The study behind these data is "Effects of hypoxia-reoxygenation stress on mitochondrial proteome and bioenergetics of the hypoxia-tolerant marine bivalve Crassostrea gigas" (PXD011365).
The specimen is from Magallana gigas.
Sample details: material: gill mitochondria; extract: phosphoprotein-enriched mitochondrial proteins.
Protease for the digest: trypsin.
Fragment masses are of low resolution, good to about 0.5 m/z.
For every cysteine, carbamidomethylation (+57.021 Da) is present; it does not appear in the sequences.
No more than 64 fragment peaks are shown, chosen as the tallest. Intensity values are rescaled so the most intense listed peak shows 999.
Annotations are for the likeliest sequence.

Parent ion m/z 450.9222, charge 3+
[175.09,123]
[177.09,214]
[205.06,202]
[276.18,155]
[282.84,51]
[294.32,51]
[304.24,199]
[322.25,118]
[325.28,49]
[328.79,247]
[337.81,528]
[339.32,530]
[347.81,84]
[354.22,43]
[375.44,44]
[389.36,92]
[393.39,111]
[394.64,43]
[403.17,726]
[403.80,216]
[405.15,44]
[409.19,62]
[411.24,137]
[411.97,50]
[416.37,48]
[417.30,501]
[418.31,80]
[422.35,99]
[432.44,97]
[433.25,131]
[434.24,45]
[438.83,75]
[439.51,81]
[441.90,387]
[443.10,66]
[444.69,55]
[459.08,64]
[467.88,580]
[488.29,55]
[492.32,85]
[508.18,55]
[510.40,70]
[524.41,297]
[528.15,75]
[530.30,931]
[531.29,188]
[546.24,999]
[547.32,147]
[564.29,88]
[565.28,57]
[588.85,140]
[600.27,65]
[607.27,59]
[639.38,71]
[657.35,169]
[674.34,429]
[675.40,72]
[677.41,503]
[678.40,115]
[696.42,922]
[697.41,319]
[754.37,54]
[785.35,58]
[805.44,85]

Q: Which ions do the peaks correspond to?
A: 175.09 = y1; 304.24 = y2; 546.24 = y4; 674.34 = y5; 337.81 = y5^2; 411.24 = y6^2; 530.30 = b4; 677.41 = b5; 339.32 = b5^2; 805.44 = b6; 403.17 = b6^2; 524.41 = b8^2; 657.35 = y5-NH3; 328.79 = y5-H2O^2; 417.30 = b3 or y3; 467.88 = y7^2 or b7^2; 588.85 = b9^2 or y9-H2O^2; 531.29 = b4+i; 547.32 = y4+i; 675.40 = y5+i; 678.40 = b5+i

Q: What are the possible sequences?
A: RLFLFQELER (0.99)

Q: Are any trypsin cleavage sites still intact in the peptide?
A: 1, after R1.

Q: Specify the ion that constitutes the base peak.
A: The peak at m/z 546.24 is the ion y4, which here means the last 4 residues (ELER), charge 1+.

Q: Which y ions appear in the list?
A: y1, y2, y4, y5 and y6.

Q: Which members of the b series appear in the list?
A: b4, b5, b6 and b8.